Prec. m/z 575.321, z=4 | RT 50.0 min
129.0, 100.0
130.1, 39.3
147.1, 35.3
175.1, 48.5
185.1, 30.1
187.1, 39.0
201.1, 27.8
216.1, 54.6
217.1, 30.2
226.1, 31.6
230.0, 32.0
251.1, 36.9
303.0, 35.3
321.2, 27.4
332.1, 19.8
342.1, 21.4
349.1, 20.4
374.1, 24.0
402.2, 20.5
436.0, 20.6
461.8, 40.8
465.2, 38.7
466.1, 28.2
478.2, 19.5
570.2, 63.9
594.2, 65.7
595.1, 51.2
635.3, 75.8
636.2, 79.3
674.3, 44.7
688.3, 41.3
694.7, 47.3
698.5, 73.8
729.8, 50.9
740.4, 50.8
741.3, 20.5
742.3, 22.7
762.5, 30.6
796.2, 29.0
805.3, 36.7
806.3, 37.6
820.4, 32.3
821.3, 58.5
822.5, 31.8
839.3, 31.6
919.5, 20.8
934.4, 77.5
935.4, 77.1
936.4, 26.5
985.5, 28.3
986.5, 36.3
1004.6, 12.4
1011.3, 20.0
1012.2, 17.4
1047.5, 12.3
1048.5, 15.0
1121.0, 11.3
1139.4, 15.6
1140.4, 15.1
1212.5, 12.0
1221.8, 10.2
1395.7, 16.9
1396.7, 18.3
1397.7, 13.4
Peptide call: ISQGEFLKPGGHILFLEEKR, 0.99
Modifications: none
Cleavages seen: 10 of 19
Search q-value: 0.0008
Protein: GB1/RHD3-type G domain-containing protein (Q6DCG7)
Protein positions: 422-441
Order taken from the database: I1-S2, G4-L7, P9-H12, L16-E18
Explained peaks: y1 (175.1), b2 (201.1), y2 (303.0), y5 (674.3), y12^2+ (698.5), y13^2+ (762.5), y6 (821.3), y6 isotope (822.5), y7 (934.4), y17^2+ (985.5), y8 (1047.5), y12 (1395.7), y12 isotope (1396.7)

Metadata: The sample was prepared from Xenopus laevis. Conditions of this sample: material: egg extract; extract: biotinylated H3.3 N-terminal tail peptide pull-down, streptavidin beads. Proteins were subjected to digestion with trypsin. Fragmentation was carried out by HCD, with Orbitrap Fusion as the instrument. Fragment m/z values are accurate only to about 0.5.